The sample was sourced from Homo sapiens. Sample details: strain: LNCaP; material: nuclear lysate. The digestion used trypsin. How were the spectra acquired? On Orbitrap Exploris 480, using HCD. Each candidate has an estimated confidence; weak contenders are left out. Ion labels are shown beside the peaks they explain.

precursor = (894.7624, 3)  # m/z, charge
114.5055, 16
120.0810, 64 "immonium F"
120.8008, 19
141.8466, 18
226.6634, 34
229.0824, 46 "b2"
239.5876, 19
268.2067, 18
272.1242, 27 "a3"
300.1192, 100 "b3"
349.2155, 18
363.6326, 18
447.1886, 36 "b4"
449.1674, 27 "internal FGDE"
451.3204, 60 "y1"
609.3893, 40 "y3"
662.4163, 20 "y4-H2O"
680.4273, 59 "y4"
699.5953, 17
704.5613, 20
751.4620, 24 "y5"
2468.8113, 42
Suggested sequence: [+42.0106]-ADAFGDELFSVFEGDSTTAAGTK[+304.2071]
Reliability: strong, 90%
PTMs: acetylation on the N-terminus and a TMTpro tag on K23; Calculated monoisotopic mass: 2681.2669 Da; Intensity explained: 68%; Protein match: Exosome RNA helicase MTR4 (MTREX, P42285); Species: Homo sapiens; Residues whose order the peaks leave open: A1-D2, G5-T18, G21-T22